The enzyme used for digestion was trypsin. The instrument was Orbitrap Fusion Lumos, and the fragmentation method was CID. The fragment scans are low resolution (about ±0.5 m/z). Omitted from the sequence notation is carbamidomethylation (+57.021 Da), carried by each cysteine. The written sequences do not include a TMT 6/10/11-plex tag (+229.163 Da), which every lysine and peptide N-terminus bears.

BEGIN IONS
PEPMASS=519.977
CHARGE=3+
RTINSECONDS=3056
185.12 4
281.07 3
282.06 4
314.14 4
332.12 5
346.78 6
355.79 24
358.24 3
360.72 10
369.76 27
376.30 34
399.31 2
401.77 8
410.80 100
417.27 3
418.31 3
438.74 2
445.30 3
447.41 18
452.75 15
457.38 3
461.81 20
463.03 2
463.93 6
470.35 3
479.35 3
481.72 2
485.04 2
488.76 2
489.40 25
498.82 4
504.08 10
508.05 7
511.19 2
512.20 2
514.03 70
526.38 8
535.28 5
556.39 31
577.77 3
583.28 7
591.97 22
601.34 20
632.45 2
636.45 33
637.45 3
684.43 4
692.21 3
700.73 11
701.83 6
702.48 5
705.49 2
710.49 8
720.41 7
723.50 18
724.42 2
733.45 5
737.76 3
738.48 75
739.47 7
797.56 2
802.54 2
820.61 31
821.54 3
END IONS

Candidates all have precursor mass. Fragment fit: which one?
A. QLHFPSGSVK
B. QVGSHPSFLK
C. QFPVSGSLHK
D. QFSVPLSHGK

B; QVGSHPSFLK.

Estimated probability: 99%
Fragment matches: 360.72 is b5-H2O^2+; 369.76 is b5^2+; 376.30 is y1; 410.80 is y5^2+; 452.75 is b7-H2O^2+; 457.38 is b2; 461.81 is b7^2+; 479.35 is y6^2+; 489.40 is y2; 514.03 is precursor-H2O^3+; 535.28 is b8^2+; 591.97 is b9^2+ or y9-H2O^2+; 601.34 is b4; 636.45 is y3; 637.45 is y3 13C; 705.49 is y4-H2O; 710.49 is a5; 720.41 is b5-H2O; 723.50 is y4; 724.42 is y4 13C; 738.48 is b5; 739.47 is b5 13C; 820.61 is y5; 821.54 is y5 13C